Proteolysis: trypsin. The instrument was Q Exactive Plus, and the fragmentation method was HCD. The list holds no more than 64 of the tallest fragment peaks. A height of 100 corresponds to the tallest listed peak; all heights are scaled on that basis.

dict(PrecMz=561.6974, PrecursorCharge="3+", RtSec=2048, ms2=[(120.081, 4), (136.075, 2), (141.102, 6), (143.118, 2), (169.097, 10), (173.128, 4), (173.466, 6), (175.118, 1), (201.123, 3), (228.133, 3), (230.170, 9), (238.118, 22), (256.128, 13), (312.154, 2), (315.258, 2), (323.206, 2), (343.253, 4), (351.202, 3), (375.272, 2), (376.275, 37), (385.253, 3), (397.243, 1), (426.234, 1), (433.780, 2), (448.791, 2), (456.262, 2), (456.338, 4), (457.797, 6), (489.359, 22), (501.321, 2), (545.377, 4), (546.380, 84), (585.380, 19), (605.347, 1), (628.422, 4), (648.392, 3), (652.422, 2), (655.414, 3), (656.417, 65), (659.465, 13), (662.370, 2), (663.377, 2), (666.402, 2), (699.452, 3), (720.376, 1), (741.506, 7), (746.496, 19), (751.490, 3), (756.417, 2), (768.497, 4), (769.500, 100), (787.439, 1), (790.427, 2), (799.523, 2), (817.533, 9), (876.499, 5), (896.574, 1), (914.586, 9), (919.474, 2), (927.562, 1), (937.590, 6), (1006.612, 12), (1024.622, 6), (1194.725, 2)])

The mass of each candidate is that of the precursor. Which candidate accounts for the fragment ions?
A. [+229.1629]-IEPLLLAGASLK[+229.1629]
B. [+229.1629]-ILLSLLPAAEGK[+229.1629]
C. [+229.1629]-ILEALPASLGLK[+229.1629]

It is C, [+229.1629]-ILEALPASLGLK[+229.1629]. b and y ions with a match: 4 for A, 3 for B and 16 for C.

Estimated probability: 99%
Ions assigned:
141.10 internal PA-CO
169.10 internal PA
173.13 internal SL-CO
201.12 internal SL
230.17 cleaved tag
238.12 internal PAS-H2O
256.13 internal PAS
315.26 a1
343.25 b1
376.28 y1
426.23 internal PASLG
448.79 y7-H2O^2
456.34 b2
457.80 y7^2
489.36 y2
546.38 y3
585.38 b3
628.42 a4
656.42 b4
659.47 y4
741.51 a5
746.50 y5
751.49 b5-H2O
769.50 b5
799.52 y6-H2O
817.53 y6
896.57 y7-H2O
914.59 y7
937.59 b7
1006.61 b8-H2O
1024.62 b8
1194.73 b10